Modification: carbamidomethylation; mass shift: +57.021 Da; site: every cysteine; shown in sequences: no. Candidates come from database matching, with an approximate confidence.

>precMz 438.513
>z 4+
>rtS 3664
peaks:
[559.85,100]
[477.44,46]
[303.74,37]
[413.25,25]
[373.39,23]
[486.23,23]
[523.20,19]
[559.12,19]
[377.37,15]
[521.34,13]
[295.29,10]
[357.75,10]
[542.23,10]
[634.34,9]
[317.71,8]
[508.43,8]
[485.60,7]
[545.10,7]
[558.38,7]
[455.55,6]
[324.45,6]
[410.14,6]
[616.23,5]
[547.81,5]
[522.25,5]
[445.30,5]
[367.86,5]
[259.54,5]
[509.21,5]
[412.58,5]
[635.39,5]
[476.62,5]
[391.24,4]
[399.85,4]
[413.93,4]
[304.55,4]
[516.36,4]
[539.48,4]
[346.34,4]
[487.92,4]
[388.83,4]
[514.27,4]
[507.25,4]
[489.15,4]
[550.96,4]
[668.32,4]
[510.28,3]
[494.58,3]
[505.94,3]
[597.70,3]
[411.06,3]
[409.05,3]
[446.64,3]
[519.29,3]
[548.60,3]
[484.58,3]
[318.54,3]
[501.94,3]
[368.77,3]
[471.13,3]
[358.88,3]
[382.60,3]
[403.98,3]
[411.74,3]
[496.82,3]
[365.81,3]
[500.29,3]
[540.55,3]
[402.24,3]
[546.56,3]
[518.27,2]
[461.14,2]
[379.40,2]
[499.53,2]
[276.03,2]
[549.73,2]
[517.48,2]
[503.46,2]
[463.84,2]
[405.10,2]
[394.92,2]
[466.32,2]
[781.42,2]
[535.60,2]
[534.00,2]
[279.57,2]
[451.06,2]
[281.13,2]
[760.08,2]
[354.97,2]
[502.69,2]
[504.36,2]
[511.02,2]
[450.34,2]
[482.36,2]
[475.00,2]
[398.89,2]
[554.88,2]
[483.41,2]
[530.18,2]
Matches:
  AIHQALFQQGVLVAKK - 0.99
Modifications: none
Molecular formula: C81H135N23O20
Bonds covered: 8 of 15
Species: Schizosaccharomyces pombe
Neutral mass: 1750.023 Da
Peptide ends: one end was not made by the enzyme
Peak labels: 317.71 (b6++), 357.75 (y7++), 373.39 (y10+++), 445.30 (y4), 477.44 (y13+++), 486.23 (y9++), 521.34 (b5), 522.25 (b5 isotope), 523.20 (y14+++), 558.38 (y5), 559.12 (y10++), 634.34 (b6), 635.39 (b6 isotope), 781.42 (b7)

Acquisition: Sample species: Schizosaccharomyces pombe OY26. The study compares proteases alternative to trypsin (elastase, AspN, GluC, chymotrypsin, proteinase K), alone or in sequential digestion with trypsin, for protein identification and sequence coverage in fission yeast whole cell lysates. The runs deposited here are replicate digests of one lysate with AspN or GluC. The sample: strain: oy26; material: whole cell lysate; extract: in-gel digest with AspN. The proteins underwent Asp-N digestion. MS2 spectra: CID, acquired on LTQ Orbitrap Elite. Low-resolution MS/MS; allow 0.5 m/z on fragment masses.